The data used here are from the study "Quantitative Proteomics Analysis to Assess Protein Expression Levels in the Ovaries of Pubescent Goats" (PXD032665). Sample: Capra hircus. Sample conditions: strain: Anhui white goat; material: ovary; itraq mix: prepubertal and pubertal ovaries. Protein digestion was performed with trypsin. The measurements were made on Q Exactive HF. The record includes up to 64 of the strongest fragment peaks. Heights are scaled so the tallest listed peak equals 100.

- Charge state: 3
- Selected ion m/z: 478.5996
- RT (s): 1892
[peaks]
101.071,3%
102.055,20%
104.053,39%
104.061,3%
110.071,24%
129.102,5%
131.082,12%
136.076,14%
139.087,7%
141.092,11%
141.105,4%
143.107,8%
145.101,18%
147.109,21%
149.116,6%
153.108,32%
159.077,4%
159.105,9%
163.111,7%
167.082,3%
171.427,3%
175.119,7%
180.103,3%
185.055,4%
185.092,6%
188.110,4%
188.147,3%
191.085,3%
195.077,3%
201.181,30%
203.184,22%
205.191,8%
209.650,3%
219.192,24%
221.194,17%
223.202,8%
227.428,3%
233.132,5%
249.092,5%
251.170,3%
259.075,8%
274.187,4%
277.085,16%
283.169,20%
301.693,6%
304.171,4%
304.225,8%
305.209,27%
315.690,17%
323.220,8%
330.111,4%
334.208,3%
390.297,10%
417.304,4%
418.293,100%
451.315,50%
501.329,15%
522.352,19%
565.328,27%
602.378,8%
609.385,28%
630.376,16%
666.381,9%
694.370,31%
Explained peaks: 102.06 imm(E); 104.05 imm(M); 305.21 whole tag; 390.30 a(1); 418.29 b(1); 451.32 y(1); 501.33 b(2)-CH4SO; 522.35 y(2); 565.33 b(2); 609.39 y(3); 630.38 b(3)-CH4SO; 666.38 a(3); 694.37 b(3)
Match: [+304.2054]-IM[+15.9949]EMSAK[+304.2054]
ID confidence: 0.99
PTMs: an iTRAQ 8-plex tag on the N-terminus, oxidation on M2 and an iTRAQ 8-plex tag on K7
Calculated mass: 1432.7879 Da
Error: -7.6 ppm
Intensity explained: 46%
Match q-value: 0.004
Organism: Capra hircus